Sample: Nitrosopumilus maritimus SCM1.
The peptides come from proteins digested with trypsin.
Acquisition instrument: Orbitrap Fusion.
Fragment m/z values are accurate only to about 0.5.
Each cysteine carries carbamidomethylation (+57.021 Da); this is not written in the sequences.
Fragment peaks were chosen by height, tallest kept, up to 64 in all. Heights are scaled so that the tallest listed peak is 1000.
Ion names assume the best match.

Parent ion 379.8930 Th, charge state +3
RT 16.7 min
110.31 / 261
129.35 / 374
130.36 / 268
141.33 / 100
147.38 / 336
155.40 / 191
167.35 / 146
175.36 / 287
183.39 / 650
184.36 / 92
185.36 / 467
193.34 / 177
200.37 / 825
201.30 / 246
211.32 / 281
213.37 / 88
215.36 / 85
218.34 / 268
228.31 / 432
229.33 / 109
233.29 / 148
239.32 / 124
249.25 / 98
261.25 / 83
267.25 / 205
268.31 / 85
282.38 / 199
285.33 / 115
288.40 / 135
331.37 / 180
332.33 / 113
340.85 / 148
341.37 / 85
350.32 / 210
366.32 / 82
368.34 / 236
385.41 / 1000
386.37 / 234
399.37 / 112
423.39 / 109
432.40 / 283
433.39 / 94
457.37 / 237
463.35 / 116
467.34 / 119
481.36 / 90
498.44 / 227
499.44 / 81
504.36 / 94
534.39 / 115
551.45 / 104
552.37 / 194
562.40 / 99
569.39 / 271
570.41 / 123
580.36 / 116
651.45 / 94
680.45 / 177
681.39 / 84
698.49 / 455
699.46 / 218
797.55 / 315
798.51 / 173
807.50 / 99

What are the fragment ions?
y_1 +K 147.38
y_2 +A 218.34
y_3 +L 331.37
y_4 +T 432.40
y_6 +EH 698.49
y_7 +V 797.55
y_7^2 399.37
b_2 +LN 228.31
b_7 807.50
b_4-17 423.39
a_2 or y_2-18 200.37
y_5^2 or b_5^2 285.33
b_5-18 or y_5-18 551.45
y_5 or b_5 569.39
y_4 isotope 433.39
y_6 isotope 699.46
y_7 isotope 798.51

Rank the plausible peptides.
{"LNLVEHTLAK": 0.99}

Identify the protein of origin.
Ribosomal protein S26E (Nmar_0923, A9A2A8), residues 42 to 51.

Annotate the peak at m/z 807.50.
The peak at m/z 807.50 is the ion b_7, which here means the first 7 residues (LNLVEHT), charge 1+.

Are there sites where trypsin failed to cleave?
Missed sites: 0.

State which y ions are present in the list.
y1, y2, y3, y4, y6 and y7.